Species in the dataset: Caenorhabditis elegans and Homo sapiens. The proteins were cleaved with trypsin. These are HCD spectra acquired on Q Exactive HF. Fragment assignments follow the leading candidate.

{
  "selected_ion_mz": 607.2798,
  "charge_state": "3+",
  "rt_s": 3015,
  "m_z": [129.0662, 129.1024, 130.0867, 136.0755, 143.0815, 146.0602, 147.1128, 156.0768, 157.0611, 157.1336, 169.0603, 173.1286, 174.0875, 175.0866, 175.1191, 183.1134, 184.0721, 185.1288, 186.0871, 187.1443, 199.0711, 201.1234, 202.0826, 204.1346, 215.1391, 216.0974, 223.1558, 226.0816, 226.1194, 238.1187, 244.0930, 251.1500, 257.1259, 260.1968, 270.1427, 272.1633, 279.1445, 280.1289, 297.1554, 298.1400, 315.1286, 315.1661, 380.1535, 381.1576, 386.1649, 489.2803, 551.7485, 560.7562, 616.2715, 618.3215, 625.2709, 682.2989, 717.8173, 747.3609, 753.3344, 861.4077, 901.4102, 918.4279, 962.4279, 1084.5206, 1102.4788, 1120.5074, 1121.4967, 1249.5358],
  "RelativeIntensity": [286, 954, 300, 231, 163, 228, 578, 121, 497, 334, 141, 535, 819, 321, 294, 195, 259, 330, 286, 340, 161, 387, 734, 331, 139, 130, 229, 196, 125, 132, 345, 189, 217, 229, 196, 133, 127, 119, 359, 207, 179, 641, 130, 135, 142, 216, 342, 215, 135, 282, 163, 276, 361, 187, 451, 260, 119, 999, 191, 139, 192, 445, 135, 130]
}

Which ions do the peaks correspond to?
y1+ +K = 147.1128, y2+ +G = 204.1346, y4+ +RE = 489.2803, y5+ +E = 618.3215, y6+ +E = 747.3609, y7+ +N = 861.4077, y8+ +G = 918.4279, y9+ +W[Oxidation] = 1120.5074, y9++ = 560.7562, y10+ +E = 1249.5358, y10++ = 625.2709, y11++ +N = 682.2989, y12++ +A = 717.8173, y13++ +A = 753.3344, b2+ +NS = 202.0826, b3+ +L = 315.1661, y1-H2O+ = 129.1024, y1-NH3+ = 130.0867, y8-NH3+ = 901.4102, y9-H2O++ = 551.7485, y10-H2O++ = 616.2715, b2-H2O+ = 184.0721, b3-H2O+ = 297.1554, b3-NH3+ = 298.1400, a2+ = 174.0875, AA internal = 143.0815, LA-CO internal = 157.1336, SL-CO internal = 173.1286, SL-H2O internal = 183.1134, LA internal = 185.1288, AN internal = 186.0871, SL internal = 201.1234, NE-CO internal = 216.0974, NE-H2O internal = 226.0816, NE internal = 244.0930, AAN internal = 257.1259, SLA internal = 272.1633, ANE internal = 315.1286, AANE internal = 386.1649

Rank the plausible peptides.
NSLAANEW[Oxidation]GNEEREGK, 0.90

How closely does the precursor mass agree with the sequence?
The m/z calculates to 607.2784, so the error is +2.4 ppm.